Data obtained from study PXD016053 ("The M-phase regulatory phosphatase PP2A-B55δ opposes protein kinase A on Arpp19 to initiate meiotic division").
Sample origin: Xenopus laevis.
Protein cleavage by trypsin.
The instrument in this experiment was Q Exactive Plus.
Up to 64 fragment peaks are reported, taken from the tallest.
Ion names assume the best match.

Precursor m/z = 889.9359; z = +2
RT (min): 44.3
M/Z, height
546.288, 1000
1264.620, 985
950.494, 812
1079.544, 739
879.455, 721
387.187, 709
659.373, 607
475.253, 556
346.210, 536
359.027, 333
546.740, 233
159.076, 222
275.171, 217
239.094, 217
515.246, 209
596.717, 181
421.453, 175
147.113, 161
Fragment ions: 147.11 [y1], 159.08 [b2], 275.17 [y2], 346.21 [y3], 387.19 [b4], 475.25 [y4], 515.25 [b5], 546.29 [y5], 659.37 [y6], 879.46 [y8], 950.49 [y9], 1079.54 [y10], 1264.62 [y12]
Rank 1: TGLDQGQEAGYLAEAQK
Chance of being right: 99%
Modifications: none; Explained intensity: 87%; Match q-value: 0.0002; Neutral mass: 1777.857 Da